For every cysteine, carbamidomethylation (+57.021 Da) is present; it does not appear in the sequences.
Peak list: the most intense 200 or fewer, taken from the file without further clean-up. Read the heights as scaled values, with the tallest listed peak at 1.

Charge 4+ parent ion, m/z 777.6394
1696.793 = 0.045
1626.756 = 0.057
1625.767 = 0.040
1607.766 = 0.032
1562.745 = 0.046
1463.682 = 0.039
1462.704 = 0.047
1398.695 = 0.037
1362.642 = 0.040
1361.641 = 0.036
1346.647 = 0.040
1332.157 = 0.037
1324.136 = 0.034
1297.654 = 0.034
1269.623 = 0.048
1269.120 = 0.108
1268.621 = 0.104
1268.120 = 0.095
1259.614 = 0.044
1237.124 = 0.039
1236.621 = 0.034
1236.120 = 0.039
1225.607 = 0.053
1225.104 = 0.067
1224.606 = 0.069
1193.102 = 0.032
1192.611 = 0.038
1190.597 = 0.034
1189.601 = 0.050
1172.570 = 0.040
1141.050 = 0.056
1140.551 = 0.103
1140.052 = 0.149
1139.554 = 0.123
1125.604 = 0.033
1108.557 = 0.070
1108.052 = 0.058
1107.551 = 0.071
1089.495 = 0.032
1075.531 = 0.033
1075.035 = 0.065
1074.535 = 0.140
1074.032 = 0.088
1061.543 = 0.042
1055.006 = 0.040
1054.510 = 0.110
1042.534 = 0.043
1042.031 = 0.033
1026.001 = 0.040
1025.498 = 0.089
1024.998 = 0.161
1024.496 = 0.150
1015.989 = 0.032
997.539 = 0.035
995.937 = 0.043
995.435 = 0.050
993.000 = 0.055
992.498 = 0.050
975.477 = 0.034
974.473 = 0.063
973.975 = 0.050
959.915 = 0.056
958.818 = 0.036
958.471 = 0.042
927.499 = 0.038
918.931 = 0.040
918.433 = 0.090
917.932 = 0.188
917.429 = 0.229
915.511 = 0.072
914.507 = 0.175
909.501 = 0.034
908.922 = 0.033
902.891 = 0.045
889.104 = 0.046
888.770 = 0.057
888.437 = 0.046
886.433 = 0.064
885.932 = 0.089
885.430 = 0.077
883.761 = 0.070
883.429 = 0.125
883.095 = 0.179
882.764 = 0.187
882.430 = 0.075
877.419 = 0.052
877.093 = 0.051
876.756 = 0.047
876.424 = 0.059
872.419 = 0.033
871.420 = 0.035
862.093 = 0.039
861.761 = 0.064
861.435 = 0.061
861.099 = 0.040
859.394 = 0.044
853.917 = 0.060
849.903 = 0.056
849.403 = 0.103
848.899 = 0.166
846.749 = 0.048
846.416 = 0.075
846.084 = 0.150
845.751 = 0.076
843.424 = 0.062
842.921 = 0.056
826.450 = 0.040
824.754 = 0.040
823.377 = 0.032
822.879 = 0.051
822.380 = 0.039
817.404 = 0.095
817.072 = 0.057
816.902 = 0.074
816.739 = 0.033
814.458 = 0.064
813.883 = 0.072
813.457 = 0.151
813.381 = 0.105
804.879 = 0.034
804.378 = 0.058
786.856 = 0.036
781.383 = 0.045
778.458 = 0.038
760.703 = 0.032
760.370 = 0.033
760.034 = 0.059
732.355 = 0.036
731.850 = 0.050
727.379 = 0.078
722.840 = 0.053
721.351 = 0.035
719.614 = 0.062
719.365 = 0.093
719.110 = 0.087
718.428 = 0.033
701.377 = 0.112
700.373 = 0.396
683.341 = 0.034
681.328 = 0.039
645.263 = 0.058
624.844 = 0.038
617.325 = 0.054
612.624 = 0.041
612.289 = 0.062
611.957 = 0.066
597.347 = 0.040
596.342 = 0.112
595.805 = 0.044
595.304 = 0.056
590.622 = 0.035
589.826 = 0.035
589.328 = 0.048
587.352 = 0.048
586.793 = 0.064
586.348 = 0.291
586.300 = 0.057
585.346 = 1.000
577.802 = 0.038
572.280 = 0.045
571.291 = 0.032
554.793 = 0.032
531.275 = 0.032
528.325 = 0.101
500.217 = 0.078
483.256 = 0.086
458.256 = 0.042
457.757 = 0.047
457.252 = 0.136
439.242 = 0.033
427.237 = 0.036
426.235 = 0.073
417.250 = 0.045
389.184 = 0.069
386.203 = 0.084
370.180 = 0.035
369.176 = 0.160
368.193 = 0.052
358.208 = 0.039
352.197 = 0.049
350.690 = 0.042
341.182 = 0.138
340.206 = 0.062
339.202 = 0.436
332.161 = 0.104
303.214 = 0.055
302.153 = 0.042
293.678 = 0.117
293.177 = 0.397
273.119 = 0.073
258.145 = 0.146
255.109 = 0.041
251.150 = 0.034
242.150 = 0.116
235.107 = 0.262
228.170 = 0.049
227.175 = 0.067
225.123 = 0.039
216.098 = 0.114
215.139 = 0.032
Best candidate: YAPIQSGIMVTIHAYTGDQM(ox)TLDGPQRK
Match probability: 0.99
Not ruled out: nothing close
Elemental formula: C135H215N37O43S2
Precursor mass error: +2.2 ppm
Explained intensity: 74%
Bonds covered: 22 of 27
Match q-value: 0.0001
Taxon: Roseburia intestinalis
Neutral mass: 3106.528 Da
Order not shown by the fragments: Y1-A2, G7-I8, G17-D18, P25-Q26, R27-K28
Assignments:
- 215.139: int(TI)
- 216.098: int(QS)
- 235.107: b2
- 242.150: int(IQ)
- 251.150: int(IH)
- 255.109: int(QSG-H2O)
- 258.145: int(SGI)
- 273.119: int(QSG)
- 293.177: y5++
- 293.678: y5++ 13C
- 302.153: int(GIM)
- 303.214: y2
- 332.161: b3
- 339.202: int(PIQ)
- 340.206: int(PIQ) 13C
- 350.690: y6++
- 352.197: int(TIH)
- 386.203: int(IQSG)
- 389.184: int(SGIM)
- 426.235: int(PIQS)
- 427.237: int(PIQS) 13C
- 439.242: int(GPQR)
- 483.256: int(PIQSG)
- 528.325: y4
- 531.275: y9++
- 585.346: y5
- 586.300: y10-H2O++
- 586.348: y5 13C
- 586.793: y10-NH3++
- 587.352: y5 13C2
- 595.304: y10++
- 595.805: y10++ 13C
- 596.342: int(PIQSGI)
- 597.347: int(PIQSGI) 13C
- 611.957: y16+++
- 612.289: y16+++ 13C
- 612.624: y16+++ 13C2
- 681.328: y12++
- 683.341: y18+++
- 700.373: y6
- 701.377: y6 13C
- 719.110: y26++++
- 719.365: y26++++ 13C
- 719.614: y26++++ 13C2
- 722.840: y13-H2O++
- 731.850: y13++
- 732.355: y13++ 13C
- 760.034: y20+++
- 760.370: y20+++ 13C
- 760.703: y20+++ 13C2
- 781.383: y14-CH4SO++
- 804.378: y14-H2O++
- 804.879: y14-H2O++ 13C
- 813.381: y14++
- 813.457: y7
- 813.883: y14++ 13C
- 814.458: y7 13C
- 816.739: y22+++
- 816.902: y15-CH4SO++
- 817.072: y22+++ 13C
- 817.404: y22+++ 13C2
- 845.751: y23+++
- 846.084: y23+++ 13C
- 846.416: y23+++ 13C2
- 846.749: y23+++ 13C3
- 848.899: y15++
- 849.403: y15++ 13C
- 849.903: y15++ 13C2
- 885.430: y16-CH4SO++
- 885.932: y16-CH4SO++ 13C
- 886.433: y16-CH4SO++ 13C2
- 888.437: y24+++
- 888.770: y24+++ 13C
- 889.104: y24+++ 13C2
- 908.922: y16-NH3++
- 914.507: y8
- 915.511: y8 13C
- 917.429: y16++
- 917.932: y16++ 13C
- 918.433: y16++ 13C2
- 918.931: y16++ 13C3
- 958.471: y26+++
- 973.975: y17++
- 974.473: y17++ 13C
- 992.498: y18-CH4SO++
- 993.000: y18-CH4SO++ 13C
- 997.539: y9-CH4SO
- 1015.989: y18-NH3++
- 1024.496: y18++
- 1024.998: y18++ 13C
- 1025.498: y18++ 13C2
- 1026.001: y18++ 13C3
- 1042.031: y19-CH4SO++
- 1042.534: y19-CH4SO++ 13C
- 1061.543: y9
- 1074.032: y19++
- 1074.535: y19++ 13C
- 1075.035: y19++ 13C2
- 1075.531: y19++ 13C3
- 1107.551: y20-CH4SO++
- 1108.052: y20-CH4SO++ 13C
- 1108.557: y20-CH4SO++ 13C2
- 1125.604: y10-CH4SO
- 1139.554: y20++
- 1140.052: y20++ 13C
- 1140.551: y20++ 13C2
- 1141.050: y20++ 13C3
- 1172.570: y10-NH3
- 1189.601: y10
- 1190.597: y10 13C
- 1192.611: y22-CH4SO++
- 1224.606: y22++
- 1225.104: y22++ 13C
- 1225.607: y22++ 13C2
- 1236.120: y23-CH4SO++
- 1236.621: y23-CH4SO++ 13C
- 1237.124: y23-CH4SO++ 13C2
- 1259.614: y23-NH3++
- 1268.120: y23++
- 1268.621: y23++ 13C
- 1269.120: y23++ 13C2
- 1269.623: y23++ 13C3
- 1297.654: y12-CH4SO
- 1332.157: y24++
- 1361.641: y12
- 1362.642: y12 13C
- 1398.695: y13-CH4SO
- 1462.704: y13
- 1625.767: y14
- 1696.793: y15

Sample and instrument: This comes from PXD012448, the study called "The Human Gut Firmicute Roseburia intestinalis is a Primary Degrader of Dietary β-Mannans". The material is from Roseburia intestinalis L1-82. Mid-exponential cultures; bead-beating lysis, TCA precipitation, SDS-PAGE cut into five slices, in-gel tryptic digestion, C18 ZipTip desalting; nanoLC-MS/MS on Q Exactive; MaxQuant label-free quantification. Conditions of this sample: strain: L1-82; genome: PRJNA30005; medium: YCFA with 0.5% glucose; time: mid-exponential phase. Peptides were produced with trypsin as the protease. Fragmentation: HCD; instrument: Q Exactive.